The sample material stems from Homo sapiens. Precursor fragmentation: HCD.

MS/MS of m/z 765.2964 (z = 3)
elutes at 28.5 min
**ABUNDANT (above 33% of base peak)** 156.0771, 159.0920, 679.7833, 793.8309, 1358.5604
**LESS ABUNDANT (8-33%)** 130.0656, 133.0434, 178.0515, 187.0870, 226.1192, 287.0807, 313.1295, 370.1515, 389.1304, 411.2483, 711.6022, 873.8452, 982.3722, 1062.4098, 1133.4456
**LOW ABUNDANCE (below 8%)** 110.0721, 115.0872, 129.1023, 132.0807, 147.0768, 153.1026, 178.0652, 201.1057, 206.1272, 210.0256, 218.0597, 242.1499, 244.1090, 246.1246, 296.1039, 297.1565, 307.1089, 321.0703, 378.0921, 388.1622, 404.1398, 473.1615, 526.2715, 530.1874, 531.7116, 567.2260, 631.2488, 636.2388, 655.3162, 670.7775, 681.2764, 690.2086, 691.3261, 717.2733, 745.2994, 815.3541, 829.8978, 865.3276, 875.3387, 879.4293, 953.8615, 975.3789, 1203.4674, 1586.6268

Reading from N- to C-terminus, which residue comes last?
Histidine, written H.

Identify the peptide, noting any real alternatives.
GSWGC[Carbamidomethyl]C[Carbamidomethyl]PMPQASC[Carbamidomethyl]C[Carbamidomethyl]EDRVH 99%

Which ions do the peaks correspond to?
| m/z | ion |
|---|---|
| 159.0920 | W immonium |
| 679.7833 | y11^2 |
| 793.8309 | y13^2 |
| 156.0771 | y1 |
| 1358.5604 | y11 |
| 982.3722 | y16^2 |
| 873.8452 | y14^2 |
| 313.1295 | b3-H2O |
| 1133.4456 | y9 |
| 133.0434 | C(cam) immonium |
| 1062.4098 | y8 |
| 389.1304 | internal-C[Carbamidomethyl]PM |
| 226.1192 | internal-PQ |
| 411.2483 | y3 |
| 370.1515 | b4-H2O |
| 110.0721 | H immonium |
| 321.0703 | internal-C[Carbamidomethyl]C[Carbamidomethyl] |
| 865.3276 | y14-NH3^2 |
| 953.8615 | y15^2 |
| 378.0921 | internal-GC[Carbamidomethyl]C[Carbamidomethyl] |
| 975.3789 | y7 |
| 530.1874 | b5-H2O |
| 404.1398 | internal-WGC[Carbamidomethyl] |
| 745.2994 | y12^2 |
| 531.7116 | y8^2 |
| 815.3541 | y6 |
| 388.1622 | b4 |
| 218.0597 | internal-GC[Carbamidomethyl] |
| 655.3162 | y5 |
| 526.2715 | y4 |
| 690.2086 | b6-H2O |
| 567.2260 | y9^2 |
| 244.1090 | internal-WG |
| 297.1565 | internal-PQA |
| 670.7775 | y11-H2O^2 |
| 717.2733 | y17^3 |
| 206.1272 | y3^2 |